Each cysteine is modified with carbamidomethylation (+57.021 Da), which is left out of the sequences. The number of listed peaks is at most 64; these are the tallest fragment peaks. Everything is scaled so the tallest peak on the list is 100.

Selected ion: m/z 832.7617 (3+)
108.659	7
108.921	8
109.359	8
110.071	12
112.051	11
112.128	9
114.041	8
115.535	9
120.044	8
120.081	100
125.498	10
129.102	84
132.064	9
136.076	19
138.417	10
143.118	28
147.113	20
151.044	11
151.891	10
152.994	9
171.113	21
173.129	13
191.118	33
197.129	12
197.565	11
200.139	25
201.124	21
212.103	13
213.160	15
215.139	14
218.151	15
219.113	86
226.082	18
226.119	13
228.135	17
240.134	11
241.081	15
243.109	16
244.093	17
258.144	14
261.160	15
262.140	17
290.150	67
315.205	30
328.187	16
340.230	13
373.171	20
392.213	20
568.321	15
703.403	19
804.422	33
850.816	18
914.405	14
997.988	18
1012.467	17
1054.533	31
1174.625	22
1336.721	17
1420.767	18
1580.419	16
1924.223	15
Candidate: no reliable match

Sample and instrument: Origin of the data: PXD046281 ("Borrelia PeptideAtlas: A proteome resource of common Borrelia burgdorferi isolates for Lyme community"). The sample material stems from Borreliella burgdorferi. Conditions of this sample: run type: fraction series; strain: B31-5A4; extract: total proteome, high pH reversed-phase fractionation; fraction: fraction 4.